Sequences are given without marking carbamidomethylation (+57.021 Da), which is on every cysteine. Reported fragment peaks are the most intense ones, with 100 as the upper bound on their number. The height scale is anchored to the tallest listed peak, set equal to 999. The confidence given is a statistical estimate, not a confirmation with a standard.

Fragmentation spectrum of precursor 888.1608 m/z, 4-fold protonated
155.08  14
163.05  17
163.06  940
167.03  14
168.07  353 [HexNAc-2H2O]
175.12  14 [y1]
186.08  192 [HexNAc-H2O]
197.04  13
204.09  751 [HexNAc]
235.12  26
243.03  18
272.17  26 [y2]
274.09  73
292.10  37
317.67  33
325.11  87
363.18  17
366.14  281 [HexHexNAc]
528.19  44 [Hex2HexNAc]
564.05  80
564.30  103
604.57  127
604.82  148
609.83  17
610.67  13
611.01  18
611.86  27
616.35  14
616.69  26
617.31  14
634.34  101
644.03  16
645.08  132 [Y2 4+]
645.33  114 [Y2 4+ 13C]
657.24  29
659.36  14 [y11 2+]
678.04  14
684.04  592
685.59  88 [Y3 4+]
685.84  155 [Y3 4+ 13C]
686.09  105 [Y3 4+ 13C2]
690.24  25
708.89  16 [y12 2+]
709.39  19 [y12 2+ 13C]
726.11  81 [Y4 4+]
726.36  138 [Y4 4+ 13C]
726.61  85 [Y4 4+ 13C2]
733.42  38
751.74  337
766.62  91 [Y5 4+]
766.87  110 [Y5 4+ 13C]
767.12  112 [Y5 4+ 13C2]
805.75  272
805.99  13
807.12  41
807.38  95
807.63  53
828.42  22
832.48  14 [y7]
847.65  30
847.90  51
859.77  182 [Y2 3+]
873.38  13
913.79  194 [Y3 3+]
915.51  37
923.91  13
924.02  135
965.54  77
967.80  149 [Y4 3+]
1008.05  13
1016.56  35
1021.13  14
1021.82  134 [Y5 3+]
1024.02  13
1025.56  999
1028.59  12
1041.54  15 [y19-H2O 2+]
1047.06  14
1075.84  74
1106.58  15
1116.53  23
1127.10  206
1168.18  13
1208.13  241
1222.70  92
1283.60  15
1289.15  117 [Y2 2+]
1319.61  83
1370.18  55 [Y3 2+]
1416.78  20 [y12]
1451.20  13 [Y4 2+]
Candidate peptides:
* APAGTDKNVNRSQSFAVRPR plus an N-glycan near 1378 Da; its composition is open (highly likely)
Observed mass: 3548.614 Da

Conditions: The proteins underwent trypsin digestion. Spectra were acquired by HCD fragmentation.